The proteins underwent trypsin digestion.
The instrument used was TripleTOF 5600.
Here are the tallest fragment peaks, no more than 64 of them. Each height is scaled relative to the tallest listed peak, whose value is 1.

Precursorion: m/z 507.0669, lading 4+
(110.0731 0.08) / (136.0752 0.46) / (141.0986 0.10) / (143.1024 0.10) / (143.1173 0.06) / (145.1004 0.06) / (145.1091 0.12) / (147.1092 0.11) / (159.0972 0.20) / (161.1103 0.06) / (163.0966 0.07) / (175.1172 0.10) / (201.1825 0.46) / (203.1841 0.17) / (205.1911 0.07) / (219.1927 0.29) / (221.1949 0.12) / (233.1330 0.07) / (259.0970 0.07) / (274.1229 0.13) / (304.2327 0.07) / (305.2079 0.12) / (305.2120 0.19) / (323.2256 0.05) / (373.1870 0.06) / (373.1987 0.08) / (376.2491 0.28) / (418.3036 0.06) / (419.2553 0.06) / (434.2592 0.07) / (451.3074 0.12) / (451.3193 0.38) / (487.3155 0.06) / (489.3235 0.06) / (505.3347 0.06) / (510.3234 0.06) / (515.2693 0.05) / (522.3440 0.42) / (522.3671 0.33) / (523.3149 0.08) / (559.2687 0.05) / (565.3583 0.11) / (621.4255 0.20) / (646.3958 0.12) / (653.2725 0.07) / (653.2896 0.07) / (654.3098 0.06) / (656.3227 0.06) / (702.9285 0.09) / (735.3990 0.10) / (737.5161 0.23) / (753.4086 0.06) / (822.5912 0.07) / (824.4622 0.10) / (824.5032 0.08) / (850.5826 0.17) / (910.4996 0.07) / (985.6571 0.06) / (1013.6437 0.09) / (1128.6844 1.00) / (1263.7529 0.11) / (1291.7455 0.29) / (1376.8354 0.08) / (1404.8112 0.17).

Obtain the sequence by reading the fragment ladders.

The precursor at m/z 507.0669 with charge 4+ has a neutral mass of 2024.238 Da.

In the b series, reading runs from the N-terminus and begins at a proton (1.007):
b1 737.5161: +736.5088 = K(+304.21) with the terminal +304.21
b2 850.5826: +113.0665 = L/I
b3 1013.6437: +163.0611 = Y
b4 1128.6844: +115.0407 = D
b5 1291.7455: +163.0611 = Y
b6 1404.8112: +113.0657 = L/I
MH+ minus water minus the last b ion: 602.42 = an unassigned stretch

What the steps support is [iTRAQ8plex]-K[iTRAQ8plex]LYDYL(602.42 Da); they leave the rest open. Each L may be isoleucine.

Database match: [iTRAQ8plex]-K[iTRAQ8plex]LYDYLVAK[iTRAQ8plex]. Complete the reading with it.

The gap of 602.42 is VAK[iTRAQ8plex], calculated 602.406.
The peptide's calculated mass is 2024.244 Da.

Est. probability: 99%
Identified fragments: y1 at 451.3193 | y3 at 621.4255 | b1 at 737.5161 | b2 at 850.5826 | b3 at 1013.6437 | b4 at 1128.6844 | b5 at 1291.7455 | b6 at 1404.8112 | b6^2+ at 702.9285 | y2-17 at 505.3347 | a2 at 822.5912 | a3 at 985.6571 | a5 at 1263.7529 | a6 at 1376.8354 | imm. Y at 136.0752 | intact tag at 305.2120